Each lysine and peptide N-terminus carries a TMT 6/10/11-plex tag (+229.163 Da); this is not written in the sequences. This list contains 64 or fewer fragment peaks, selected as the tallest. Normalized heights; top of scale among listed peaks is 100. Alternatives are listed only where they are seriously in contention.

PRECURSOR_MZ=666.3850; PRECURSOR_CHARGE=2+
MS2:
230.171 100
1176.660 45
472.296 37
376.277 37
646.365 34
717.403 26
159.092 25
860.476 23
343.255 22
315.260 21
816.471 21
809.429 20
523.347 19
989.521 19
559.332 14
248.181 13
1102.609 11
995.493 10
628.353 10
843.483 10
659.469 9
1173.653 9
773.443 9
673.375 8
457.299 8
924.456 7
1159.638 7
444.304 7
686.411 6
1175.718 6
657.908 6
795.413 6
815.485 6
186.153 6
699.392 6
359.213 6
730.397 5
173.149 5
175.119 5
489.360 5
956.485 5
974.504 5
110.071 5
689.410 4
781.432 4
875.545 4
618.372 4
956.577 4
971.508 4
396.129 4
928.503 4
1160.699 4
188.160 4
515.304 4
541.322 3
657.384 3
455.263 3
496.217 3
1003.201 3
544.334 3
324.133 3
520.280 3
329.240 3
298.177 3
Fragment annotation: 376.277: y1 | 523.347: y2 | 686.411: y3 | 773.443: y4 | 860.476: y5 | 989.521: y6 | 343.255: b1 | 472.296: b2 | 559.332: b3 | 646.365: b4 | 809.429: b5 | 971.508: y6-H2O | 541.322: b3-H2O | 628.353: b4-H2O | 315.260: a1 | 444.304: a2 | 618.372: a4 | 781.432: a5 | 657.384: precursor-H2O^2+ | 230.171: whole tag
Putative IDs:
#1 LESSYFK (prob. 99%)
Modifications: only the fixed ones; Formula: C57[13C]8H100N10[15N]2O17; Calculated monoisotopic mass: 1330.7538 Da; Bonds covered: 6 of 6; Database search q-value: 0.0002; Protein's organism: Canis lupus; Measured neutral mass: 1330.755 Da; Stretches of unproven order: none

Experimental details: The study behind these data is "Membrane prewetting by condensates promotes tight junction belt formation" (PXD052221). This sample is of Canis lupus familiaris origin. Recorded for this sample: strain: MDCK-II. The digestion used trypsin. Note that the instrument was Orbitrap Fusion Lumos.